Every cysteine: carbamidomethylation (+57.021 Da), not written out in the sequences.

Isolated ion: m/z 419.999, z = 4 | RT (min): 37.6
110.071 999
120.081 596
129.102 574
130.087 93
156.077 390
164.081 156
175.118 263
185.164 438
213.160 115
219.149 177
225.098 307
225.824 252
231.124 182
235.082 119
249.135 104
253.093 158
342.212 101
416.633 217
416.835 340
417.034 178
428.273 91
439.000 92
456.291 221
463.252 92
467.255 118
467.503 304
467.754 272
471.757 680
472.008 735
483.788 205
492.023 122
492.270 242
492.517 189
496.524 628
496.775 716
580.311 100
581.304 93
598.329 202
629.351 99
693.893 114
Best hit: VLRDNIQ[Ammonia-loss]GITKPAIR
How sure: moderate
Peak labels:
110.071 999 ?
120.081 596 ?
129.102 574 ?
130.087 93 ?
156.077 390 ?
164.081 156 ?
175.118 263 y1
185.164 438 a2
213.160 115 b2
219.149 177 ?
225.098 307 ?
225.824 252 ?
231.124 182 ?
235.082 119 ?
249.135 104 ?
253.093 158 ?
342.212 101 y3-NH3
416.633 217 ?
416.835 340 ?
417.034 178 ?
428.273 91 y8 2+
439.000 92 ?
456.291 221 y4
463.252 92 ?
467.255 118 b4-NH3
467.503 304 ?
467.754 272 ?
471.757 680 ?
472.008 735 ?
483.788 205 y9 2+
492.023 122 ?
492.270 242 ?
492.517 189 ?
496.524 628 ?
496.775 716 b9 2+
580.311 100 ?
581.304 93 b5-NH3
598.329 202 b5
629.351 99 ?
693.893 114 ?

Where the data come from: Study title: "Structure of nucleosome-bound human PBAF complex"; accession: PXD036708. The material is from Homo sapiens. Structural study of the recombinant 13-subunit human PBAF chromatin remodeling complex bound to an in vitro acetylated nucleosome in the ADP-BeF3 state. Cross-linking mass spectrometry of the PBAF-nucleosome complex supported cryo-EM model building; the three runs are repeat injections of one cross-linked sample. Sample conditions: strain: Expi293F; material: purified recombinant PBAF complex bound to acetylated nucleosome; treatment: DSS cross-linking with ADP-BeF3. Proteins were digested with trypsin. Acquisition details: instrument Q Exactive, fragmentation HCD.